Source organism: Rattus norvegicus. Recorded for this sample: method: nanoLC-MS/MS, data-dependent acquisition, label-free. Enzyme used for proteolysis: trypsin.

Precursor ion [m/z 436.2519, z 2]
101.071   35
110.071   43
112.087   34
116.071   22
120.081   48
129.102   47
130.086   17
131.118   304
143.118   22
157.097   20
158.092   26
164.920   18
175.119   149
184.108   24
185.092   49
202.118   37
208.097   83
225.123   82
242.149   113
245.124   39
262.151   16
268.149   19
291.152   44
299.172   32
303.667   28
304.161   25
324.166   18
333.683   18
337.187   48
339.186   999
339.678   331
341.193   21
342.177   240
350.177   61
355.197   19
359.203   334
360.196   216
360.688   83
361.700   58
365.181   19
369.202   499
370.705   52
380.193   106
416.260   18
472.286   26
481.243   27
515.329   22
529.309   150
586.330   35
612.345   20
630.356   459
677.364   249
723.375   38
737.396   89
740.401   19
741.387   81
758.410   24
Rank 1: LQTGIPSR
Reliability: 99%
Alternative assignments: none close
Mods: none | Monoisotopic mass: 870.4923 Da | Mass error: -3.5 ppm | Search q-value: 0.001 | Measured neutral mass: 870.489 Da | Termini: one end was not made by the enzyme | Order not shown by the fragments: none
Ions assigned:
101.071   35 "immonium Q"
110.071   43 "?"
112.087   34 "immonium R-NH3"
116.071   22 "?"
120.081   48 "?"
129.102   47 "?"
130.086   17 "?"
131.118   304 "?"
143.118   22 "?"
157.097   20 "?"
158.092   26 "y_1-NH3"
164.920   18 "?"
175.119   149 "y_1"
184.108   24 "?"
185.092   49 "?"
202.118   37 "?"
208.097   83 "?"
225.123   82 "b_2-NH3"
242.149   113 "b_2"
245.124   39 "y_2-NH3"
262.151   16 "y_2"
268.149   19 "?"
291.152   44 "?"
299.172   32 "?"
303.667   28 "?"
304.161   25 "?"
324.166   18 "?"
333.683   18 "?"
337.187   48 "?"
339.186   999 "?"
339.678   331 "?"
341.193   21 "y_3-H2O"
342.177   240 "y_3-NH3"
350.177   61 "?"
355.197   19 "internal GIPS"
359.203   334 "y_3"
360.196   216 "?"
360.688   83 "?"
361.700   58 "?"
365.181   19 "?"
369.202   499 "?"
370.705   52 "y_7-H2O(2+)"
380.193   106 "?"
416.260   18 "?"
472.286   26 "y_4"
481.243   27 "?"
515.329   22 "?"
529.309   150 "y_5"
586.330   35 "?"
612.345   20 "y_6-H2O"
630.356   459 "y_6"
677.364   249 "?"
723.375   38 "?"
737.396   89 "?"
740.401   19 "y_7-H2O"
741.387   81 "y_7-NH3"
758.410   24 "y_7"